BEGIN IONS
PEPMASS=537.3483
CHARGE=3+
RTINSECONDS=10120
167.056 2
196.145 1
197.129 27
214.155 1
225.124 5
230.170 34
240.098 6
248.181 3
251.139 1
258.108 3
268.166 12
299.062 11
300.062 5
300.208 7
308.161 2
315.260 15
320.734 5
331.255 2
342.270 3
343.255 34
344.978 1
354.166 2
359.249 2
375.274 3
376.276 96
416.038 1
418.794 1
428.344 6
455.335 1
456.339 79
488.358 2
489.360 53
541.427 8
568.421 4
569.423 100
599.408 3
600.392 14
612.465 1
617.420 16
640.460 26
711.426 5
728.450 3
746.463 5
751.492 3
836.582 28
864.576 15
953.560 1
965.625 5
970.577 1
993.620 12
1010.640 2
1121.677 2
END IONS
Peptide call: (tmt)-ILLAE(-h2o)LEQLK(tmt) - 90%
Calculated monoisotopic mass: 1609.0220 Da | Bond coverage: 9 of 9 | Protein's organism: Homo sapiens | Stretches of unproven order: none
Peaks accounted for: int E(-h2o)L-CO (197.129) | int E(-h2o)L (225.124) | cleaved tag (230.170) | int EQ-H2O (240.098) | int EQ (258.108) | a1+ (315.260) | b1+ (343.255) | int E(-h2o)LE (354.166) | y1-NH3+ (359.249) | y1+ (376.276) | a2+ (428.344) | b2+ (456.339) | y2+ (489.360) | a3+ (541.427) | b3+ (569.423) | y3-H2O+ (599.408) | y3-NH3+ (600.392) | a4+ (612.465) | y3+ (617.420) | b4+ (640.460) | y4-H2O+ (728.450) | y4+ (746.463) | b5+ (751.492) | a6+ (836.582) | b6+ (864.576) | y6-NH3+ (953.560) | a7+ (965.625) | y6+ (970.577) | b7+ (993.620) | b8+ (1121.677)

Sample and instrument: Source species: Homo sapiens. Sample conditions: material: lung tissue; clinical group: never-smoker lung adenocarcinoma without EGFR or ALK alteration; extract: tryptic peptides, high-pH reversed-phase fraction, global proteome; fraction: 4. The peptides result from digestion with trypsin. Tandem mass spectra were obtained on Q Exactive by means of HCD fragmentation.